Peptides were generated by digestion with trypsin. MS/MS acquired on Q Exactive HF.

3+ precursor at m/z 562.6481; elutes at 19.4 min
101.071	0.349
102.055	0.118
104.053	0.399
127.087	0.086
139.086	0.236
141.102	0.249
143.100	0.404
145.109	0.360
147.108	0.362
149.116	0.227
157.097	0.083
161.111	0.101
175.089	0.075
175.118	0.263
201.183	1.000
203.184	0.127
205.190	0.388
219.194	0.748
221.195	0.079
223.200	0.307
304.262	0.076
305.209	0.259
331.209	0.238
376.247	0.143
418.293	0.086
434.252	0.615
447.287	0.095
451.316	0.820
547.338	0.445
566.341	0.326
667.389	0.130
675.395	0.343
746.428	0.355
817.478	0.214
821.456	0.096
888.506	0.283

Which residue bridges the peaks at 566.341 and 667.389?
That is a gap of 101.048, so it matches threonine (T) (residue mass 101.048).

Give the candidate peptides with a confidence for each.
{"[+304.2054]-EIQAAAMTDK[+304.2054]": "very high, 99%"}

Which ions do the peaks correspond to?
451.316 y1, 434.252 b1, 547.338 b2, 104.053 immonium M, 746.428 b4, 101.071 immonium Q, 675.395 b3, 566.341 y2, 888.506 b6, 305.209 intact tag, 817.478 b5, 667.389 y3, 102.055 immonium E

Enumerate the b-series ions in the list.
b1, b2, b3, b4, b5 and b6.